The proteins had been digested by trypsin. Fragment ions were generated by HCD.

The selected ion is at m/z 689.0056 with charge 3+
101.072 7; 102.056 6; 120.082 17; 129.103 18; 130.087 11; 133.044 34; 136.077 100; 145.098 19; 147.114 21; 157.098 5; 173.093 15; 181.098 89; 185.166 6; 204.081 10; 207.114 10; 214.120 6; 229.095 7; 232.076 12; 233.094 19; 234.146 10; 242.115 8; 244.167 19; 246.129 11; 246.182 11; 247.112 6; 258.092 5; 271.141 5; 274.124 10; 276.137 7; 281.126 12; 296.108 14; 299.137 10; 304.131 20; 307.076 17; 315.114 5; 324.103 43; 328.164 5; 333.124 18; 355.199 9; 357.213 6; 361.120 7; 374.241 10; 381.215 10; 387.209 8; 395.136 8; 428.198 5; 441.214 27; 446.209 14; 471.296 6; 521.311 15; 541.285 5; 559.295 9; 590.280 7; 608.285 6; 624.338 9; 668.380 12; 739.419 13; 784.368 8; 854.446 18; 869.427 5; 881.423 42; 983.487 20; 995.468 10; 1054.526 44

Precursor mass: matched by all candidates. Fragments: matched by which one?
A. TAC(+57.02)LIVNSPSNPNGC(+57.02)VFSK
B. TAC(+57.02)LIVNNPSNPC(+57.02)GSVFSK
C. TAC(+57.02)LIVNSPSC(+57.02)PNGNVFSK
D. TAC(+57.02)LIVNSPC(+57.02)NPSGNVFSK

The answer is B, TAC(+57.02)LIVNNPSNPC(+57.02)GSVFSK. b and y ions that find a matching peak: 7 for A, 13 for B, 7 for C and 7 for D.

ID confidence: very high, 99%
Fragment ions:
120.08,imm(F)
129.10,y1-H2O+
130.09,y1-NH3+
133.04,imm(C(cam))
145.10,a2+
147.11,y1+
173.09,b2+
234.15,y2+
281.13,internal-NPS-H2O
299.14,internal-NPS
315.11,b3-H2O+
328.16,internal-VNN
333.12,b3+
381.22,y3+
387.21,internal-C(+57.02)LI
428.20,b4-H2O+
441.21,y8++
446.21,b4+
541.29,b5-H2O+
559.30,b5+
590.28,y11++
624.34,y6+
784.37,y7+
869.43,b8-NH3+
881.42,y8+
995.47,y9+